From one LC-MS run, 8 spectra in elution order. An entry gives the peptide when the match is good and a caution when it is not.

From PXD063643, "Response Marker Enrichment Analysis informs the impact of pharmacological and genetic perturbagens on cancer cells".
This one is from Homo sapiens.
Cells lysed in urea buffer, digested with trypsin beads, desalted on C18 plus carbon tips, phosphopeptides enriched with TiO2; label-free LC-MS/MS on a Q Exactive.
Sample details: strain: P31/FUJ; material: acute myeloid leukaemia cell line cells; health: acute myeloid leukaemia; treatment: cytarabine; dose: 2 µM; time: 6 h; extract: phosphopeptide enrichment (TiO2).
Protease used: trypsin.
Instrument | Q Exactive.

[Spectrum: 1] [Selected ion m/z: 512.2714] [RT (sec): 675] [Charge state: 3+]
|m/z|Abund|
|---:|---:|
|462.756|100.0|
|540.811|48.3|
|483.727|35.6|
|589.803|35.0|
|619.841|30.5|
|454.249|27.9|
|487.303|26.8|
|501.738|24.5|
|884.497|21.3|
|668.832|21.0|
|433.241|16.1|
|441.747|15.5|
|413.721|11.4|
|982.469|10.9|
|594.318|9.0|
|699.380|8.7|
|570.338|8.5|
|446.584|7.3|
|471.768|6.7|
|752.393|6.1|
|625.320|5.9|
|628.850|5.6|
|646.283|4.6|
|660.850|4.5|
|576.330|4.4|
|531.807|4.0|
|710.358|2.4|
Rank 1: VVSAPVGKET[+79.9663]PSKR
Confidence: 95%
Modifications: phosphorylation on T10; Bonds covered: 5 of 13; From protein: Origin recognition complex subunit 2 (ORC2, Q13416); Protein's organism: Homo sapiens; Observed mass: 1533.792 Da
Labelled peaks: [(487.30, "y4"), (540.81, "y10-H3PO4²⁺"), (570.34, "y5-H3PO4"), (576.33, "y11-H3PO4²⁺"), (589.80, "y10²⁺"), (619.84, "y12-H3PO4²⁺"), (625.32, "y11²⁺"), (668.83, "y12²⁺"), (699.38, "y6-H3PO4"), (884.50, "y8-H3PO4"), (982.47, "y8")]

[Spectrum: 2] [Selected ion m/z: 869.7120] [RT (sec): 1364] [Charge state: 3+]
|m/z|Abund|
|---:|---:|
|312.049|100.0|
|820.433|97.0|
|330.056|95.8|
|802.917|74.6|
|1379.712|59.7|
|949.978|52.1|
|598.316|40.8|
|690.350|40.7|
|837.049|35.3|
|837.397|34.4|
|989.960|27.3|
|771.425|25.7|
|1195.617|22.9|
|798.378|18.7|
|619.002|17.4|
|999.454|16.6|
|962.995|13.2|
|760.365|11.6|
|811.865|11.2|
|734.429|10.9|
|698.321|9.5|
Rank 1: DTLS[+79.9663]NPQS[+79.9663]PQPSPYNSPKPQHK
Confidence: 40%
Other candidates: DT[+79.9663]LSNPQS[+79.9663]PQPSPYNSPKPQHK - 20%
Localization is not certain.
Observed mass: 2606.114 Da
Labelled peaks, taking the likeliest candidate: [(598.32, "y10²⁺"), (690.35, "y12²⁺"), (734.43, "y6"), (802.92, "y14²⁺"), (837.05, "prec-H3PO4³⁺"), (949.98, "y17-H3PO4²⁺"), (989.96, "y17-H2O²⁺"), (1195.62, "y10"), (1379.71, "y12")]

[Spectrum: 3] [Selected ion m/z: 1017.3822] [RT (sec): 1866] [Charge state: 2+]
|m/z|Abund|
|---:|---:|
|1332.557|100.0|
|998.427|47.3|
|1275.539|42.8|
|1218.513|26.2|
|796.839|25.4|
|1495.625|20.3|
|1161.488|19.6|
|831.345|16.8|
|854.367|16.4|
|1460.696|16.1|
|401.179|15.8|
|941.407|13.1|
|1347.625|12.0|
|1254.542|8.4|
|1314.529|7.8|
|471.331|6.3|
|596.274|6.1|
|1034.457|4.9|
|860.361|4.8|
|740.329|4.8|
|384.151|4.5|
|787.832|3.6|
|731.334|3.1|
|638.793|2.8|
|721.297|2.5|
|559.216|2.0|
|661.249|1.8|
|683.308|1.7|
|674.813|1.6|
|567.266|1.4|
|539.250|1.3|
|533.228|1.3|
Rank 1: GGTTM[+15.9949]AS[+79.9663]GGRFRC[+57.0215]PS[+79.9663]C[+57.0215]R
Confidence: 25%
Other candidates: GGT[+79.9663]TM[+15.9949]ASGGRFRC[+57.0215]PS[+79.9663]C[+57.0215]R - 25%; GGTT[+79.9663]M[+15.9949]ASGGRFRC[+57.0215]PS[+79.9663]C[+57.0215]R - 25%
Localization is not certain.
Observed mass: 2032.750 Da
Labelled peaks, taking the likeliest candidate: [(661.25, "b8-H3PO4"), (1218.51, "y8"), (1275.54, "b12"), (1314.53, "y10-H2O"), (1332.56, "y10")]

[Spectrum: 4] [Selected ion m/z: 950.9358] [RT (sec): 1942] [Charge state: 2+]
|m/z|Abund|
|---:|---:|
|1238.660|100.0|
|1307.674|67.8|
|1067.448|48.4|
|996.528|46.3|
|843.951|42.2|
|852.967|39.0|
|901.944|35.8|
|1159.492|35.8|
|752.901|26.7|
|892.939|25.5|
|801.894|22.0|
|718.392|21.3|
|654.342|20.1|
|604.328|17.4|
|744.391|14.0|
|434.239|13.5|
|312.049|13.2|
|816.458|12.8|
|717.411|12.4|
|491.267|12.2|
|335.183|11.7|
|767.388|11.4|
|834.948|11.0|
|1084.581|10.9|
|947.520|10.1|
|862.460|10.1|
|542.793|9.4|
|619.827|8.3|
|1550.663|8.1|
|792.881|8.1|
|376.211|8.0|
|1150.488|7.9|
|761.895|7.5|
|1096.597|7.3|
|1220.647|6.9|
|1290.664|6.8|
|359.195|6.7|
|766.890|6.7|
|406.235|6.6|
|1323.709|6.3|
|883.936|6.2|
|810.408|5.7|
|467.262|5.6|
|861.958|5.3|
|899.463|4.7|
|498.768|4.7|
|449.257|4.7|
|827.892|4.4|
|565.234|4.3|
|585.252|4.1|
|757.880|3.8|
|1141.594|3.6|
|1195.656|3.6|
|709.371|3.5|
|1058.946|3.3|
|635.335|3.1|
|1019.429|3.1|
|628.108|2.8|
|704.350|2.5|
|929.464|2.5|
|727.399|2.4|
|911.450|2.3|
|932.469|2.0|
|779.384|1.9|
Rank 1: ISS[+79.9663]KS[+79.9663]PGHMVILDQTK
Confidence: 50%
Other candidates: IS[+79.9663]SKS[+79.9663]PGHMVILDQTK - 45%
Localization is not certain.
From protein: SAFB-like transcription modulator (SLTM, Q9NWH9); Protein's organism: Homo sapiens; Observed mass: 1899.857 Da
Labelled peaks, taking the likeliest candidate: [(359.20, "y3-NH3"), (542.79, "y9²⁺"), (565.23, "b5-H3PO4"), (604.33, "y5"), (619.83, "y11²⁺"), (635.34, "int(PGHMVI)"), (654.34, "y12-H3PO4²⁺"), (717.41, "y6"), (718.39, "y13-H3PO4²⁺"), (767.39, "y13²⁺"), (801.89, "y14-H3PO4²⁺"), (901.94, "prec-H3PO4²⁺"), (947.52, "y8"), (1084.58, "y9"), (1141.59, "y10"), (1220.65, "y11-H2O"), (1238.66, "y11"), (1307.67, "y12-H3PO4")]

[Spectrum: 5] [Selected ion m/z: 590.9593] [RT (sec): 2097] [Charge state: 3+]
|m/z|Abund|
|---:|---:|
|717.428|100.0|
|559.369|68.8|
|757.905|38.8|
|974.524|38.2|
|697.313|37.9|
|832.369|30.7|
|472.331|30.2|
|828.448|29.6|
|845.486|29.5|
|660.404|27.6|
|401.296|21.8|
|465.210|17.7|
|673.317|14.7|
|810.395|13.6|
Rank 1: SAS[+79.9663]TEKLEQGTSALIR
Confidence: 50%
Other candidates: SAST[+79.9663]EKLEQGTSALIR - 35%; S[+79.9663]ASTEKLEQGTSALIR - 5%
Localization is not certain.
From protein: MAP7 domain-containing protein 3 (MAP7D3, Q8IWC1); Protein's organism: Homo sapiens; Observed mass: 1769.856 Da
Labelled peaks, taking the likeliest candidate: [(472.33, "y4"), (660.40, "y6"), (717.43, "y7"), (845.49, "y8"), (974.52, "y9")]

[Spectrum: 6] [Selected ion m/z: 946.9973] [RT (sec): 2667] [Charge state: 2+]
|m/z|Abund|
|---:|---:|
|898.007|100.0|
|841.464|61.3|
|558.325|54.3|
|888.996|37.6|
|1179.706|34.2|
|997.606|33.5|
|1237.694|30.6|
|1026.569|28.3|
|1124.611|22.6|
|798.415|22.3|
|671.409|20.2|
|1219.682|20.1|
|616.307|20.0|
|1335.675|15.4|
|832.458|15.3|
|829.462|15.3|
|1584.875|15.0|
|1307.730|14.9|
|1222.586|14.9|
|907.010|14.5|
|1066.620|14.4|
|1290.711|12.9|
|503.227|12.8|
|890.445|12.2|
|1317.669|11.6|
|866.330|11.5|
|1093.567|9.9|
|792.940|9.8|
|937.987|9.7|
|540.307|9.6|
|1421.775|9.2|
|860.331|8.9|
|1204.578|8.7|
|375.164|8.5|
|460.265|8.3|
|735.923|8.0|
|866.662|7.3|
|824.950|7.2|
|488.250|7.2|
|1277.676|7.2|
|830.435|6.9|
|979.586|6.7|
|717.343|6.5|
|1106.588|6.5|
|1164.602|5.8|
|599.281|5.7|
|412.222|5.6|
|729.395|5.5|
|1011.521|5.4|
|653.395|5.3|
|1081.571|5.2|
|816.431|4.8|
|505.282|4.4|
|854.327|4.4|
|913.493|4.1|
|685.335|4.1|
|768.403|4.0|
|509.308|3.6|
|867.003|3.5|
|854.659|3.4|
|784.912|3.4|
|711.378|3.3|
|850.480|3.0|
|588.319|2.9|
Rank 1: IPNYQLS[+79.9663]PTKLPSINK
Confidence: 98%
Modifications: phosphorylation on S7; Bonds covered: 8 of 15; From protein: Nibrin (NBN, O60934); Protein's organism: Homo sapiens; Observed mass: 1891.980 Da
Labelled peaks: [(375.16, "int(PNY)"), (412.22, "int(PSIN)"), (488.25, "b4"), (503.23, "int(PNYQ)"), (540.31, "y5-H2O"), (558.33, "y5"), (599.28, "b5-NH3"), (616.31, "b5"), (653.40, "y6-H2O"), (671.41, "y6"), (711.38, "b6-H2O"), (729.40, "b6"), (735.92, "y13-H3PO4²⁺"), (784.91, "y13²⁺"), (792.94, "y14-H3PO4²⁺"), (798.42, "b7-H3PO4"), (824.95, "b15-H3PO4²⁺"), (841.46, "y15-H3PO4²⁺"), (890.45, "y15²⁺"), (898.01, "prec-H3PO4²⁺"), (937.99, "prec-H2O²⁺"), (979.59, "y9-H2O"), (997.61, "y9"), (1066.62, "y10-H3PO4"), (1124.61, "b10-H3PO4"), (1164.60, "y10"), (1179.71, "y11-H3PO4"), (1204.58, "b10-H2O"), (1222.59, "b10"), (1237.69, "b11-H3PO4"), (1277.68, "y11"), (1317.67, "b11-H2O"), (1335.68, "b11"), (1421.78, "b13-H3PO4"), (1584.88, "y14-H3PO4")]

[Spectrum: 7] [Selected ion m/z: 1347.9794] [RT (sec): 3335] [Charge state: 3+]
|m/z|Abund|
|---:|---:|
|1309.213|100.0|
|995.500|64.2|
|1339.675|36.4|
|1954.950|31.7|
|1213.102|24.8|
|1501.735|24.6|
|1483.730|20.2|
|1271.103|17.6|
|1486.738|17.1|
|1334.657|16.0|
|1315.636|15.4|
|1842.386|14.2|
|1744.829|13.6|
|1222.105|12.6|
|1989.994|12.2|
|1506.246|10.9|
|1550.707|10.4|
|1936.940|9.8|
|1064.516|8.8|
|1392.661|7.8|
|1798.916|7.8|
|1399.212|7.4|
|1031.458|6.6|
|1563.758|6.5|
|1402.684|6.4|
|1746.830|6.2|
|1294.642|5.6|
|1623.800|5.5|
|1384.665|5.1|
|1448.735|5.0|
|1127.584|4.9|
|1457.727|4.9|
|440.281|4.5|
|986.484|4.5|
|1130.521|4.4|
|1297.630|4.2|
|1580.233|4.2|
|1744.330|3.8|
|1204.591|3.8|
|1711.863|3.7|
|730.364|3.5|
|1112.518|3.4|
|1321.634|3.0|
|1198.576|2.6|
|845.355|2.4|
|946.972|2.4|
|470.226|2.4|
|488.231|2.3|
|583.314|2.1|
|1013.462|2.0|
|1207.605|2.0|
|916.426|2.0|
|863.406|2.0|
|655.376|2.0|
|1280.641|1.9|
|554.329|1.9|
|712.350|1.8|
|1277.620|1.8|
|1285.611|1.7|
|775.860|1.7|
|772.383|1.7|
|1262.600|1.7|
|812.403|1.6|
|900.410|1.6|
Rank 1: SVVSDLEADDVKGSVPLSSS[+79.9663]PPATHFPDETEITNPVPK
Confidence: 85%
Other candidates: SVVSDLEADDVKGSVPLSS[+79.9663]SPPATHFPDETEITNPVPK - 10%; SVVSDLEADDVKGSVPLS[+79.9663]SSPPATHFPDETEITNPVPK - 5%
Localization is not certain.
Modifications: phosphorylation on S20; Bonds covered: 20 of 37; From protein: DNA topoisomerase 2-alpha (TOP2A, P11388); Protein's organism: Homo sapiens; Observed mass: 4040.916 Da
Labelled peaks, taking the likeliest candidate: [(440.28, "y4"), (470.23, "b5-H2O"), (488.23, "b5"), (554.33, "y5"), (583.31, "b6-H2O"), (655.38, "y6"), (712.35, "b7-H2O"), (730.36, "b7"), (812.40, "y14²⁺"), (916.43, "b9"), (946.97, "y17²⁺"), (986.48, "y18-H2O²⁺"), (995.50, "y18²⁺"), (1031.46, "b10"), (1112.52, "b11-H2O"), (1127.58, "y10"), (1130.52, "b11"), (1222.11, "y23-H3PO4²⁺"), (1262.60, "y23-NH3²⁺"), (1271.10, "y23²⁺"), (1297.63, "b13-H2O"), (1315.64, "b13"), (1339.68, "y12"), (1384.67, "b14-H2O"), (1392.66, "y26²⁺"), (1402.68, "b14"), (1483.73, "b15-H2O"), (1486.74, "y13"), (1501.74, "b15"), (1506.25, "y28²⁺"), (1563.76, "y29²⁺"), (1623.80, "y14"), (1711.86, "b17"), (1798.92, "b18"), (1954.95, "b20-H3PO4"), (1989.99, "y18")]

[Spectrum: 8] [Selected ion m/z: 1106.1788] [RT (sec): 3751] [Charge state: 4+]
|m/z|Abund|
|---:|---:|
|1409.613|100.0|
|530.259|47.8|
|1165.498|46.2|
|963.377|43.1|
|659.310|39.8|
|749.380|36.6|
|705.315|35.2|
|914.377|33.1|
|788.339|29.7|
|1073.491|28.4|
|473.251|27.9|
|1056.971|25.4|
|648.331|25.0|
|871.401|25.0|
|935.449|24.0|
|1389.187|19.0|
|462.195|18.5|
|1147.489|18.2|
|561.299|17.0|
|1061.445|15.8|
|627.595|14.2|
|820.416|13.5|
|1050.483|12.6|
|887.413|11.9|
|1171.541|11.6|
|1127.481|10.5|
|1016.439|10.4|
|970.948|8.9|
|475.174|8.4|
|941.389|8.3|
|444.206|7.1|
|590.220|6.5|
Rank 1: TQS[+79.9663]YPTDWSDDESNNPFSSTDANGDSNPFDDDATSGTEVR
Confidence: 15%
Other candidates: TQSYPTDWS[+79.9663]DDESNNPFSSTDANGDSNPFDDDATSGTEVR - 10%; TQSYPTDWSDDES[+79.9663]NNPFSSTDANGDSNPFDDDATSGTEVR - 5%; T[+79.9663]QSYPTDWSDDESNNPFSSTDANGDSNPFDDDATSGTEVR - 5%
Localization is not certain.
Observed mass: 4420.686 Da
Labelled peaks, taking the likeliest candidate: [(462.20, "b4-H3PO4"), (561.30, "y5"), (648.33, "y6"), (705.32, "y13²⁺"), (749.38, "y7"), (820.42, "y8"), (935.45, "y9"), (1147.49, "y11-H2O"), (1165.50, "y11"), (1409.61, "y13")]